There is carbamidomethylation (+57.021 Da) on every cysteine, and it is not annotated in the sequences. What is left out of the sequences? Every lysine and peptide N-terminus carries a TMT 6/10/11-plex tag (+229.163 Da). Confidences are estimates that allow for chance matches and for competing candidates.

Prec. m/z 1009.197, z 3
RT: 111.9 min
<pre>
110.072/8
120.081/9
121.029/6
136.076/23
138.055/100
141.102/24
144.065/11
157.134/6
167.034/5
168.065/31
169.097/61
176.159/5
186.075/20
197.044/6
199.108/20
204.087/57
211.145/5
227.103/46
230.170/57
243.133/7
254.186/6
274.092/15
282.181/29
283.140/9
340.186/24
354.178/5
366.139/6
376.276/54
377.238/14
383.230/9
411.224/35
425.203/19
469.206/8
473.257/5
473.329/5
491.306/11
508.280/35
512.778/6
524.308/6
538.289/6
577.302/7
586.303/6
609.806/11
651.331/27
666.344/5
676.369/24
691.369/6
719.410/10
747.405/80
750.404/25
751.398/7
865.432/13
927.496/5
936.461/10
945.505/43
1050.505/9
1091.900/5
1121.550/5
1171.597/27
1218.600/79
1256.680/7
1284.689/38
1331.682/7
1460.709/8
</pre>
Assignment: FMPAAPTPELPAIELPANADVCDK, 0.99
Theoretical neutral mass: 3024.5706 Da | Matched intensity: 71% | Bonds covered: 18 of 23 | Protein: Vitamin D-binding protein (GC, A0A8P0TJY2) | Position in protein: 331-354 | Organism: Canis lupus | Cleavage: one end was not made by the enzyme | Residues the ladder does not order: P3-A4, P6-T7, P8-E9, P11-I13
Peak identities: F immonium (120.081) | PA-CO internal (141.102) | PA internal (169.097) | PT internal (199.108) | LP internal (211.145) | PE internal (227.103) | tag ion (230.170) | EL internal (243.133) | LPA internal (282.181) | PAN internal (283.140) | PEL internal (340.186) | PANA internal (354.178) | y1 (376.276) | b1 (377.238) | ELPA internal (411.224) | PTPE internal (425.203) | PANAD internal (469.206) | y2 (491.306) | b2 (508.280) | PAIEL internal (524.308) | PTPEL internal (538.289) | y9^2+ (609.806) | y3 (651.331) | y10^2+ (666.344) | b4 (676.369) | a5 (719.410) | b5 (747.405) | y4 (750.404) | y5 (865.432) | b7-H2O (927.496) | y6 (936.461) | b7 (945.505) | y7 (1050.505) | y8 (1121.550) | b9 (1171.597) | y9 (1218.600) | b10 (1284.689) | y10 (1331.682) | y11 (1460.709)

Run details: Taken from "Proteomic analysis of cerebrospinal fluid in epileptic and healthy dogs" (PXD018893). Sample origin: Canis lupus familiaris. The sample: material: cerebrospinal fluid. Proteolytic enzyme: trypsin. Which instrument? Q Exactive Plus.